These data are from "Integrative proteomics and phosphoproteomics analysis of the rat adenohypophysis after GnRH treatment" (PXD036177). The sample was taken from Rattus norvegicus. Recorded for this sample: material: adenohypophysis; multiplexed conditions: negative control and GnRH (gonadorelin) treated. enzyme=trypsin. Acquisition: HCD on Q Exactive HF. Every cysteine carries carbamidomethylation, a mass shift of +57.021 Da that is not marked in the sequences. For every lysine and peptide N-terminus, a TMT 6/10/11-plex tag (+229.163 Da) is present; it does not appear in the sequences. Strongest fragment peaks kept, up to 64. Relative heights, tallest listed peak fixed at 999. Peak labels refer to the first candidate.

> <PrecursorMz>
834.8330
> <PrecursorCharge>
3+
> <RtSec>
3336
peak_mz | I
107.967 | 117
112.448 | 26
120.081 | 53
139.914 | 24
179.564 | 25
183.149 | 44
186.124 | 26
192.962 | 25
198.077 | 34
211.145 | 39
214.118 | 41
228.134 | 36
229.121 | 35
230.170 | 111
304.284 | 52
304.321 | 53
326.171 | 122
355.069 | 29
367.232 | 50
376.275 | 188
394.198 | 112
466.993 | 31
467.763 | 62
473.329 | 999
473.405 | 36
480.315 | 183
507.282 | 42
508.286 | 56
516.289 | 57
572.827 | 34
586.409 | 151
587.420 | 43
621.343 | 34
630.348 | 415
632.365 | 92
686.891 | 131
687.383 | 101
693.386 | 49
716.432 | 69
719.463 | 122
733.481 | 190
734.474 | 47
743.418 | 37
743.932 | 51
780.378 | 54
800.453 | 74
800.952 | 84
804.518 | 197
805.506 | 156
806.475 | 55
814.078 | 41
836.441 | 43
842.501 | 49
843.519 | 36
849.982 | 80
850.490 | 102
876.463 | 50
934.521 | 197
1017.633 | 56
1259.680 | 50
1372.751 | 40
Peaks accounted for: 376.275: y1 +K | 473.329: y2 +P | 586.409: y3 +L | 733.481: y4 +F | 804.518: y5 +A | 1017.633: y7 +NV | 367.232: b1 +H | 480.315: b2 +I | 934.521: b6 | 467.763: b6²⁺ | 516.289: b7²⁺ +P | 572.827: b8²⁺ +I | 1259.680: b9 +D | 630.348: b9²⁺ | 1372.751: b10 +L | 686.891: b10²⁺ | 743.418: b11²⁺ +L | 800.453: b12²⁺ +N | 849.982: b13²⁺ +V | 507.282: b7-H2O²⁺ | 621.343: b9-H2O²⁺ | 183.149: internal IP-CO | 186.124: internal NV-CO | 211.145: internal IP | 214.118: internal NV | 228.134: internal LN | 326.171: internal PLD | 120.081: imm F | 230.170: whole tag | 800.952: b12²⁺ 13C | 850.490: b13²⁺ 13C
Proposed peptide: HIPLDEPIDLLNVAFLPK - confident, 99%
Calculated mass: 2501.4663 Da | Error: +4.3 ppm | Backbone bonds with an ion: 14 of 17 | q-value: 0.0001 | Precursor neutral mass: 2501.477 Da | Residues whose order the peaks leave open: P3-E6